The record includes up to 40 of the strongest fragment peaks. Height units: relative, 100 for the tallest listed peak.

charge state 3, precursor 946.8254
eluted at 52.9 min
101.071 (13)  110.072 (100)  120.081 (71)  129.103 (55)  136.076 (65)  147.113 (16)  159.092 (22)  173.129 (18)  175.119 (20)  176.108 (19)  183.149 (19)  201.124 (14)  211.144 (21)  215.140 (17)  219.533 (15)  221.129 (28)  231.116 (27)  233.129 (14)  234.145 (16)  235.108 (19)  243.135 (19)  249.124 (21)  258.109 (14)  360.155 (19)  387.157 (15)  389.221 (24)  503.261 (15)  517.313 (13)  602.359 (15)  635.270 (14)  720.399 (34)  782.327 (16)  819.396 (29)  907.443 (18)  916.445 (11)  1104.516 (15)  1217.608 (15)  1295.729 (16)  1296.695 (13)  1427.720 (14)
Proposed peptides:
#1 FTEEQFIKPYKPILEQWSAHYAL | 45%
#2 FTEEQFIKPYKPLLEQWSAHYAL | 45%
Precursor neutral mass: 2837.454 Da
Matched peaks (first sequence): immonium Q = 101.071 | immonium H = 110.072 | immonium F = 120.081 | immonium Y = 136.076 | immonium W = 159.092 | internal PI-CO = 183.149 | internal PI = 211.144 | internal LE-CO = 215.140 | a2 = 221.129 | b2-H2O = 231.116 | internal YA = 235.108 | internal LE = 243.135 | b2 = 249.124 | internal EQ = 258.109 | b3-H2O = 360.155 | internal QFI = 389.221 | y4 = 503.261 | internal QFIK = 517.313 | b5 = 635.270 | b6 = 782.327 | y9 = 1104.516 | y10 = 1217.608 | y12 = 1427.720

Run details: Proteins were digested with trypsin. The instrument used was Q Exactive.